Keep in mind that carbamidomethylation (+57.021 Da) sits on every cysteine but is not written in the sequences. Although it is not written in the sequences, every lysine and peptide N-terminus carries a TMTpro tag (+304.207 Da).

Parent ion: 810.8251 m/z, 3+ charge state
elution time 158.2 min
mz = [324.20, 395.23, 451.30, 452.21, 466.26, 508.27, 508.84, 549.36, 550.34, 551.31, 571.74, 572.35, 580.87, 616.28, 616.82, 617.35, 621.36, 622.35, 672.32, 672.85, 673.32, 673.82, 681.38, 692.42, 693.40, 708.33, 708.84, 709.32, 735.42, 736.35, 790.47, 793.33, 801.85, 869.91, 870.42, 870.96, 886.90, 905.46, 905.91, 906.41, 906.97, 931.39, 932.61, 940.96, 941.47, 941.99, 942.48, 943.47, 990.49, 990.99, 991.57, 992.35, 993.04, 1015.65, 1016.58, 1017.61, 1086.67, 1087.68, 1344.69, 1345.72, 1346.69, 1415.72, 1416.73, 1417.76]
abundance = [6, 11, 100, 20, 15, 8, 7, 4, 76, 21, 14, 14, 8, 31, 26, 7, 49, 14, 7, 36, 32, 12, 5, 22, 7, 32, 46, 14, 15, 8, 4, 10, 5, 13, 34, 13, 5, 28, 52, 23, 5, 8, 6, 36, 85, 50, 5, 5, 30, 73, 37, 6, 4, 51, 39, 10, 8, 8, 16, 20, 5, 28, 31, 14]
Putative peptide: EMGLPVGTAAIAPIIAAVK (prob. 99%)
Modified residues: only the fixed ones; Error: -1.7 ppm; Explained intensity: 63%; Backbone bonds with an ion: 10 of 18; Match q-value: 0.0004; Species: Homo sapiens; Order not shown by the fragments: E1-L4, P5-V6, G7-A9, P13-I15
Identified fragments:
m/z 451.30: y1
m/z 452.21: y1 isotope
m/z 466.26: b6++
m/z 508.27: y7++
m/z 550.34: y2
m/z 551.31: y2 isotope
m/z 571.74: b9-H2O++
m/z 580.87: b9++
m/z 616.28: b10++
m/z 621.36: y3
m/z 672.85: b11++
m/z 692.42: y4
m/z 693.40: y4 isotope
m/z 708.84: b12++
m/z 735.42: b4
m/z 736.35: b4 isotope
m/z 870.42: b15++
m/z 905.91: b16++
m/z 931.39: b6
m/z 941.47: b17++
m/z 990.99: b18++
m/z 1015.65: y7
m/z 1016.58: y7 isotope
m/z 1086.67: y8
m/z 1344.69: b11
m/z 1415.72: b12
m/z 1416.73: b12 isotope

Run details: Material from Homo sapiens was analysed. Recorded for this sample: strain: Ramos; material: cells; extract: streptavidin enrichment of probe-labelled proteins (protein-directed ABPP); method: TMT multiplex, MS3, Orbitrap; multiplexed conditions: DMSO or competitors FWG-1A, FWG-1B, FWG-2A, FWG-2B (50 µM, 3 h) followed by alkyne probes FWG-3A, FWG-3B, FWG-4A, FWG-4B (10 µM, 1 h); fraction: 10. Enzyme used for proteolysis: trypsin. Frag. method: CID. Fragment masses are of low resolution, good to about 0.5 m/z.